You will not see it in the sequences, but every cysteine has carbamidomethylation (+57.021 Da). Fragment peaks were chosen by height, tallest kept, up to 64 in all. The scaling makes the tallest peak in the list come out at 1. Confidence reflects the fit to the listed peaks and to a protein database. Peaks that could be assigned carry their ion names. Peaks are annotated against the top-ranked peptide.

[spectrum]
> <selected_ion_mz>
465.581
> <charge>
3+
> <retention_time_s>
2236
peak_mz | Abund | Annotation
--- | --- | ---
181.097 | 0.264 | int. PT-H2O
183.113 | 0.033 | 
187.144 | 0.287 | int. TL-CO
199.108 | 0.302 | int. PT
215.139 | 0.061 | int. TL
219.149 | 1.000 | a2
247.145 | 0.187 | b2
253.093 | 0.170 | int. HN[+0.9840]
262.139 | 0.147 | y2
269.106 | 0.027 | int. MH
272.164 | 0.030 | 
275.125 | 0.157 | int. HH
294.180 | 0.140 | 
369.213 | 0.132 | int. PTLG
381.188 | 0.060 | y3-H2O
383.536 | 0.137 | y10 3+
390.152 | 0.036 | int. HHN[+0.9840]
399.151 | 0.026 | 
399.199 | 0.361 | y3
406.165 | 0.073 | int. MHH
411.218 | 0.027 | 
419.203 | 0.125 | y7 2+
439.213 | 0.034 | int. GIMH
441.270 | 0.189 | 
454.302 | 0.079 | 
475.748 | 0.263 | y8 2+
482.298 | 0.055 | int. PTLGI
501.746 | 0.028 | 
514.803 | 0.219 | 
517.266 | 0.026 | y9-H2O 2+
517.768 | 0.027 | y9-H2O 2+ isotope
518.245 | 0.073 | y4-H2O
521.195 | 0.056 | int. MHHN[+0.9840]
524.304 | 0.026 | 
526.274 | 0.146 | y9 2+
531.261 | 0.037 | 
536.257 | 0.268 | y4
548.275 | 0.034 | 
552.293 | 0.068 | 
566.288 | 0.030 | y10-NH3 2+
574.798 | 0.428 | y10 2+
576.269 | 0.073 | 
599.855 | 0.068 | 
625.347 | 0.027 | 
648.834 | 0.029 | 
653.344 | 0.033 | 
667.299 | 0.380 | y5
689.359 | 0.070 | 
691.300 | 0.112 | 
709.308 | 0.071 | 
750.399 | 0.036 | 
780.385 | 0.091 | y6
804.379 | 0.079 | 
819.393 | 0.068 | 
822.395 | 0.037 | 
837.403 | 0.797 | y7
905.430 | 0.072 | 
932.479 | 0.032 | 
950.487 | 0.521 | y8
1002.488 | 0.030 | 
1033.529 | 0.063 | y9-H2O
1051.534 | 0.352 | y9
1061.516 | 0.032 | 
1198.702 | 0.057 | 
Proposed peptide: VFPTLGIMHHN[+0.9840]K (99%)
Mods: deamidation on N11
Elemental formula: C64H99N17O16S
Calculated monoisotopic mass: 1393.7176 Da
Matched intensity: 79%
Bonds covered: 9 of 11
From protein: Elongation factor 1-gamma (EEF1G, P26641)
Residues: 114-125
Taxon: Homo sapiens
Observed mass: 1393.721 Da

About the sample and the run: Sample species: Homo sapiens. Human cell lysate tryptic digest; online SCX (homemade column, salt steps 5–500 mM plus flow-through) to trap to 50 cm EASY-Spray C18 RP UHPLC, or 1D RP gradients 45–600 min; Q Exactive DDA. Tandem mass spectra were obtained by HCD.